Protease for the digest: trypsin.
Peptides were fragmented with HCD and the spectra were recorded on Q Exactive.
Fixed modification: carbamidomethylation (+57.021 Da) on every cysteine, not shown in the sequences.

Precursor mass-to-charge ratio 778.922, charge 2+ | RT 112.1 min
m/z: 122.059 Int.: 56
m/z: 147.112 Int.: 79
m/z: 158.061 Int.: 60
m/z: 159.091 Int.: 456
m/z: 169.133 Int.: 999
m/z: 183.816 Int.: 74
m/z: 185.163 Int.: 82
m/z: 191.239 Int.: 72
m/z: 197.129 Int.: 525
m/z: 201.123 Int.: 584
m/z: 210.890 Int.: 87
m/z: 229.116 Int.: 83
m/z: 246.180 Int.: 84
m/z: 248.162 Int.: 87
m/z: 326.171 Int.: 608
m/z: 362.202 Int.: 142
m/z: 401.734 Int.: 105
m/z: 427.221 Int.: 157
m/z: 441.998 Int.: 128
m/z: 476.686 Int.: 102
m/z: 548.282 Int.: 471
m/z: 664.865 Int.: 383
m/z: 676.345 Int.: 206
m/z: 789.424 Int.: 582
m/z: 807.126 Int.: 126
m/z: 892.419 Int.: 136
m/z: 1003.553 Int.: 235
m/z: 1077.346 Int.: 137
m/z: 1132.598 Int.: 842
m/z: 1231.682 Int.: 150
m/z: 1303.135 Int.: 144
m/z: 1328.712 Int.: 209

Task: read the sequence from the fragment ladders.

Precursor at m/z 778.922 and 2+, hence neutral mass 1555.829 Da.

The y ions, taken from the C-terminus, build up from water plus a proton (19.018):
y1 147.112: +128.094 = K
y2 248.162: +101.050 = T
y3 362.202: +114.040 = N
y4 548.282: +186.080 = W
y5 676.345: +128.063 = Q
y6 789.424: +113.079 = L/I
y8 1003.553: +214.129 = possibly L/I + T (order not shown)
y9 1132.598: +129.045 = E
y10 1231.682: +99.084 = V
Gap from the last y ion to MH+: 325.15 = a gap (residues unknown)

Stepping through the b ions from the N-terminus, beginning from a proton (1.007):
b2 229.116: +228.109 = possibly D + L/I, or E + V, or M + P (order not shown)
b3 326.171: +97.055 = P

The steps fix (228.109 Da)PVE(214.129 Da)LQWNTK, where a mass stands for residues that they leave open. Mass does not tell L from I, so L stands for either.

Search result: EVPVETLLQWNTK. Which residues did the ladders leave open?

EV accounts for the 228.109 gap (calc. 228.111).
TL accounts for the 214.129 gap (calc. 214.132).
Peptide mass: 1555.825 Da (calculated).

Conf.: almost certain, 99%
Ions assigned: 147.112 = y1, 159.091 = imm. W, 169.133 = int VP-CO, 197.129 = int VP, 201.123 = a2, 229.116 = b2, 248.162 = y2, 326.171 = b3, 362.202 = y3, 427.221 = int PVET, 548.282 = y4, 664.865 = y11^2, 676.345 = y5, 789.424 = y6, 1003.553 = y8, 1132.598 = y9, 1231.682 = y10, 1328.712 = y11